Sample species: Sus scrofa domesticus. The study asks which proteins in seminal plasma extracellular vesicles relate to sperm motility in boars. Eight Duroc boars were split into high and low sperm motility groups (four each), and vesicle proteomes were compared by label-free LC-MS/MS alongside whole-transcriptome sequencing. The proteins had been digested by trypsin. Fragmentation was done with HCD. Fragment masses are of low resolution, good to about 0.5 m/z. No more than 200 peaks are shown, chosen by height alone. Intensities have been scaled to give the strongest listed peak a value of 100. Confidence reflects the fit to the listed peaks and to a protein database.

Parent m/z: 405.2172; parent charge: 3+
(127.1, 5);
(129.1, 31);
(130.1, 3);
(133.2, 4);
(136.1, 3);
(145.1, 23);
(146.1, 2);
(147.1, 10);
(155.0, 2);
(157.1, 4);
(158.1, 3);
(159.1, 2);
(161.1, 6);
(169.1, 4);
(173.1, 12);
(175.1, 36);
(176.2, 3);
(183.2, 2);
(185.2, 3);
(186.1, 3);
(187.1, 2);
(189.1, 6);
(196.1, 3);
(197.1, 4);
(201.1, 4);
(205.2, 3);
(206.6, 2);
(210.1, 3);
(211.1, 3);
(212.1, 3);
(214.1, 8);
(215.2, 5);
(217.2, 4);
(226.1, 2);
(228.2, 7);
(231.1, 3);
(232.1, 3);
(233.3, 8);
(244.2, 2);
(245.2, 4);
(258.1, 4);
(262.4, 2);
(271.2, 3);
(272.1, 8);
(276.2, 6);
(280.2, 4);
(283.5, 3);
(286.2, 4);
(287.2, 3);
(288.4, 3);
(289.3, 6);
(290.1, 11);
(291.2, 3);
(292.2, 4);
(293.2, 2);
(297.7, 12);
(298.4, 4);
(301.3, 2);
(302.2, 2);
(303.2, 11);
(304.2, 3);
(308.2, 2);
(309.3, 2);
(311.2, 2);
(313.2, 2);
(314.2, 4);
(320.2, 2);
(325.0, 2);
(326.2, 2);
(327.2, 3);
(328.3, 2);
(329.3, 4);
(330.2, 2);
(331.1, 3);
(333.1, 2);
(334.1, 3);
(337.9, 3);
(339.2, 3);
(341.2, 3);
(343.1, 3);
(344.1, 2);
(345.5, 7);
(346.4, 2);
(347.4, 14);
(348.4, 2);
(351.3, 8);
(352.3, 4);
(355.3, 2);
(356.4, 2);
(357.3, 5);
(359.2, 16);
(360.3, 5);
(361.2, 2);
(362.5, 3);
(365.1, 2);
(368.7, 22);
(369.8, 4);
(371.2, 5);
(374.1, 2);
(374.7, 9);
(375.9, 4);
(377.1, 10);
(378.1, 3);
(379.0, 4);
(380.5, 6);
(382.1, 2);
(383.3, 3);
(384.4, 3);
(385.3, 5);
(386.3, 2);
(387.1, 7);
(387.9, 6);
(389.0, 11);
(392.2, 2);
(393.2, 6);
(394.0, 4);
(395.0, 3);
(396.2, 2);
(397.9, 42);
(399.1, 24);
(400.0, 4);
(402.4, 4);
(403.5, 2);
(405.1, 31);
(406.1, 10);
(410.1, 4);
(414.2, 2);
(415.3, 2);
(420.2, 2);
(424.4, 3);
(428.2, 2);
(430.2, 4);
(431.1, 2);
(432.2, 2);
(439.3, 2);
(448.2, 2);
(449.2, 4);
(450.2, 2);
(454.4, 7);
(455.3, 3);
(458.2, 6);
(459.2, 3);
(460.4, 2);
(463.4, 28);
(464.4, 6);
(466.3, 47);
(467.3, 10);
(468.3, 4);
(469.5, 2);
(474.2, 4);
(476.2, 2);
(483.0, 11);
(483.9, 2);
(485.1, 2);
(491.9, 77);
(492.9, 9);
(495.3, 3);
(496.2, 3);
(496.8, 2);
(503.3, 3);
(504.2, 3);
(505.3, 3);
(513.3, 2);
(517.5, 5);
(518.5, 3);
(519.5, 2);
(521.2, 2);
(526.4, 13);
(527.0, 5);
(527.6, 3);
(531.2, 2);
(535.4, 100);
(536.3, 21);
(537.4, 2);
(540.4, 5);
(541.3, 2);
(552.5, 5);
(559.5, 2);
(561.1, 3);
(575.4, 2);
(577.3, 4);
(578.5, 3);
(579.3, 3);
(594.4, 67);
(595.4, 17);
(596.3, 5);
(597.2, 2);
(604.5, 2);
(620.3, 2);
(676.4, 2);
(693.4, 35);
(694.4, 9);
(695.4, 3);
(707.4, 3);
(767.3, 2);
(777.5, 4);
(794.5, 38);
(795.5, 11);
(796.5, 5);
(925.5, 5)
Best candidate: GSSGMTVKYKR
ID confidence: 0.99
PTMs: none | Molecular formula: C51H88N16O16S | Theoretical neutral mass: 1212.6285 Da | Explained intensity: 47% | Bond coverage: 9 of 10 | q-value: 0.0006
Marked peaks:
y1	175.1
y2	303.2
y3	466.3
y4	594.4
y4(2+)	297.7
y5	693.4
y5(2+)	347.4
y6	794.5
y6(2+)	397.9
y7	925.5
y7(2+)	463.4
y8(2+)	491.9
y9(2+)	535.4
b2	145.1
b3	232.1
b5	420.2
b6	521.2
b7	620.3
b8(2+)	374.7
y6-H2O(2+)	389.0
y8-H2O(2+)	483.0
y9-H2O(2+)	526.4
b3-H2O	214.1
imm(Y)	136.1
y3 13C	467.3
y4 13C	595.4
y5 13C	694.4
y6 13C	795.5